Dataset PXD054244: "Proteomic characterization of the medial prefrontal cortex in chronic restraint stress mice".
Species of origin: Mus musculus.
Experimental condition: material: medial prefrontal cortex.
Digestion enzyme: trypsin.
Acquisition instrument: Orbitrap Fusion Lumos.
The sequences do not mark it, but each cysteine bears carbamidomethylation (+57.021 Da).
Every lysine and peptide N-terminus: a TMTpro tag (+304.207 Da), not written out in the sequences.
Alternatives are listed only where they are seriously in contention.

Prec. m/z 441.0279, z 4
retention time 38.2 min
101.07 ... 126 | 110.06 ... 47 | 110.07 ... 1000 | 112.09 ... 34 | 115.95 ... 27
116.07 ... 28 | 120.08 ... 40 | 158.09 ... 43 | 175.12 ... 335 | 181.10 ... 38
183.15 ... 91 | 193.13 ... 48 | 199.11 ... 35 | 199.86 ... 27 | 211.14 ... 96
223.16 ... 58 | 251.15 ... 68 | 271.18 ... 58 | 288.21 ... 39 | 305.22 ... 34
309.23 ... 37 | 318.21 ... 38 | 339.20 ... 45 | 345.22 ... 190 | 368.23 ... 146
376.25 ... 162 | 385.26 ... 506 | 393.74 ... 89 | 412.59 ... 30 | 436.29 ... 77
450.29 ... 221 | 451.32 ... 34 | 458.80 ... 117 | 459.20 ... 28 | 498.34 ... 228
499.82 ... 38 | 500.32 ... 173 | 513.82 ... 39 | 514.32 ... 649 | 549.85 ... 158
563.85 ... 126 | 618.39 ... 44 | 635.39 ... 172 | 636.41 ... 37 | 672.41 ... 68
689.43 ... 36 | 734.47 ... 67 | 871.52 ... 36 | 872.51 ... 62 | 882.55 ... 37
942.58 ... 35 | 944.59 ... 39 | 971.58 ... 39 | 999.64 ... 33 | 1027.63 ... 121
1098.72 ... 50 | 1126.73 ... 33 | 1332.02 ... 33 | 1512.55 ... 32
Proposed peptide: LRDPLQVHLPLR, secure, 99%
Explained intensity: 75% | Bond coverage: 10 of 11 | From protein: Calcium uniporter protein, mitochondrial (Mcu, Q3UMR5) | Organism: Mus musculus | Precursor neutral mass: 1760.082 Da | Stretches of unproven order: R2-D3
Fragment matches: immonium Q at 101.07, immonium H at 110.07, immonium R-NH3 at 112.09, y1-NH3 at 158.09, y1 at 175.12, PL-CO internal at 183.15, y3²⁺ at 193.13, PL internal at 211.14, HL-CO internal at 223.16, HL internal at 251.15, y2-NH3 at 271.18, y2 at 288.21, whole tag at 305.22, y5²⁺ at 318.21, PLQ internal at 339.20, b3²⁺ at 345.22, y3-NH3 at 368.23, y3 at 385.26, b4²⁺ at 393.74, b5²⁺ at 450.29, y4 at 498.34, b6²⁺ at 514.32, b7²⁺ at 563.85, y5 at 635.39, y11²⁺ at 672.41, b3 at 689.43, y6 at 734.47, b5-NH3 at 882.55, b6 at 1027.63